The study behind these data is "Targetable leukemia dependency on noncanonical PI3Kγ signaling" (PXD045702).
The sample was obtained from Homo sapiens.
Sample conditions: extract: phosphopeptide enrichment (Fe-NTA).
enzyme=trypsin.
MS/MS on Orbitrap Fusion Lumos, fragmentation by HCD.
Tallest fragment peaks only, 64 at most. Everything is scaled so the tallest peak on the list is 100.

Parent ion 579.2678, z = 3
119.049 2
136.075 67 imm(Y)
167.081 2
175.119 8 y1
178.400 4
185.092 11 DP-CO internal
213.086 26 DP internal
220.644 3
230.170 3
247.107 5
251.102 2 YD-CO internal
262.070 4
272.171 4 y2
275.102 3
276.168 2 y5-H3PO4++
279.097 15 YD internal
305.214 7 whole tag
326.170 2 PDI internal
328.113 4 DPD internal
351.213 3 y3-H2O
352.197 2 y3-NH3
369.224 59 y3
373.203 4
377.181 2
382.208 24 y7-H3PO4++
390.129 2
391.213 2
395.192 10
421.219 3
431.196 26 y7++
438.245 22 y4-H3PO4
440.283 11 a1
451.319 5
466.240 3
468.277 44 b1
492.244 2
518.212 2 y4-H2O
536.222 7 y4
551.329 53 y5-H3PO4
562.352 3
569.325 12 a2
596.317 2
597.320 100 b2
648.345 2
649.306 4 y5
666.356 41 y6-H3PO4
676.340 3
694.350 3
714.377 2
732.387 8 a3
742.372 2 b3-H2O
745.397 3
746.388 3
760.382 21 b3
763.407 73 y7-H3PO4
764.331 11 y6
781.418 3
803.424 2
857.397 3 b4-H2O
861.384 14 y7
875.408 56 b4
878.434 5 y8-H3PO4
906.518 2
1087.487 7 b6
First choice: [+304.2071]-YEYDPDIS[+79.9663]PPR (prob. 99%)
Mods: a TMTpro tag on the N-terminus and phosphorylation on S8 | Theoretical neutral mass: 1734.7827 Da | Error: -0.6 ppm | Backbone bonds with an ion: 10 of 10 | Organism: Homo sapiens | Precursor neutral mass: 1734.782 Da | Residues the ladder does not order: none